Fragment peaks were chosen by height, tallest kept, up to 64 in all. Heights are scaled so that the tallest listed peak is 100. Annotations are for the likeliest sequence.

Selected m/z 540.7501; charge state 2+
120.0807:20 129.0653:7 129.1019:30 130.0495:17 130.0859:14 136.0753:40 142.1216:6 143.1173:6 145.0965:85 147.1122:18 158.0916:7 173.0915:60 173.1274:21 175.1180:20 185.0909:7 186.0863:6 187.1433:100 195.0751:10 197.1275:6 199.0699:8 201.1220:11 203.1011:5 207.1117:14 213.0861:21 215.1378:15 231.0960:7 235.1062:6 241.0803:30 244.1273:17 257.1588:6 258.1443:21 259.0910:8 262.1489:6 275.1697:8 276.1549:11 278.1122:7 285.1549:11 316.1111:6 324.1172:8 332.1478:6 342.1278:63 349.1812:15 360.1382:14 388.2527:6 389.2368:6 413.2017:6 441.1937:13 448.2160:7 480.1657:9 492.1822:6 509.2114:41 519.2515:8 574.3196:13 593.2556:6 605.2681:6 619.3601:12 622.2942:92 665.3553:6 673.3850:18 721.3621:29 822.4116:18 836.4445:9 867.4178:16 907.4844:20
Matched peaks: y1 +R at 175.12, y2 +S at 262.15, y3 +S at 349.18, y4 +C[Carbamidomethyl] at 509.21, y5 +I at 622.29, y6 +V at 721.36, y7 +T at 822.41, b1 +[Acetyl]-S at 130.05, b2 +E at 259.09, b3 +T at 360.14, y1-NH3 at 158.09, y4-NH3 at 492.18, y5-NH3 at 605.27, b2-H2O at 241.08, b3-H2O at 342.13, b4-H2O at 441.19, a2 at 231.10
Rank 1: [Acetyl]-SETVIC[Carbamidomethyl]SSR
Est. probability: 99%
PTMs: acetylation on the N-terminus and carbamidomethylation on C6
Elemental formula: C42H73N13O18S
Theoretical neutral mass: 1079.4917 Da
Mass error: -5.6 ppm
Explained intensity: 34%
Cleavages seen: 8 of 8
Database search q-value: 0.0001
Protein's organism: Mus musculus
Order not shown by the fragments: none
Probably co-isolated: TAAYVNAIEK (2+, m/z 540.29): y1 at 147.11, b2 at 173.09, b3 at 244.13, y2 at 276.15, y3 at 389.24, y5 at 574.32, y6 at 673.39, y7 at 836.44, y8 at 907.48

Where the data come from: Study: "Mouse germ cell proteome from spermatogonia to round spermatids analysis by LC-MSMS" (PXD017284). Sample origin: Mus musculus. Sample details: material: male germ cells; fraction: fraction 1. Proteins were cut into peptides with trypsin. Mass spectrometer: Q Exactive HF. Fragmentation method: HCD.